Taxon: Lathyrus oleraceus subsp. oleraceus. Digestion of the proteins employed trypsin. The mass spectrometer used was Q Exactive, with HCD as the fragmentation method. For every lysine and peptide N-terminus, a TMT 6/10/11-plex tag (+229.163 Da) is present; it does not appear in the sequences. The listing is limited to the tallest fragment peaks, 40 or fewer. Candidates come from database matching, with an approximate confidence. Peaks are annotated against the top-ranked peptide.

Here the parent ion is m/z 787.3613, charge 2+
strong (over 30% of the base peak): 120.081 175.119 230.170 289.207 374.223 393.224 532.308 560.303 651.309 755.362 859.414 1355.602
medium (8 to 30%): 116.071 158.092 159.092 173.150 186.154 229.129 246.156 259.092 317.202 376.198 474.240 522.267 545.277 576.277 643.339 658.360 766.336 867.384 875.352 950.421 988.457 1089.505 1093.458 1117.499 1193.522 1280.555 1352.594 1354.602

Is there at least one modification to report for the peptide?
Yes, it has oxidation on M4.

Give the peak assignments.
| m/z | ion |
|---|---|
| 175.119 | y1 +R |
| 246.156 | y2 +A |
| 393.224 | y3 +F |
| 522.267 | y4 +E |
| 651.309 | y5 +E |
| 766.336 | y6 +D |
| 867.384 | y7 +T |
| 317.202 | b1 +S |
| 374.223 | b2 +G |
| 560.303 | b3 +W |
| 158.092 | y1-NH3 |
| 229.129 | y2-NH3 |
| 376.198 | y3-NH3 |
| 950.421 | y8-CH4SO |
| 1193.522 | y10-CH4SO |
| 643.339 | b4-CH4SO |
| 859.414 | b6-CH4SO |
| 988.457 | b7-CH4SO |
| 1117.499 | b8-CH4SO |
| 289.207 | a1 |
| 532.308 | a3 |
| 755.362 | p-CH4SO^2+ |
| 259.092 | internal-EE |
| 120.081 | imm F |
| 159.092 | imm W |
| 230.170 | cleaved tag |

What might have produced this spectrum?
SGWM(+15.99)TDEEFAR - 0.99

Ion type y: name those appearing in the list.
y1, y2, y3, y4, y5, y6 and y7.

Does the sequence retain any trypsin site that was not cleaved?
Missed sites: 0.

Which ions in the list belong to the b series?
b1, b2 and b3.

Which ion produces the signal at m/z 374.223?
That's b2 at m/z 374.223, in other words the first 2 residues (SG), charge 1+.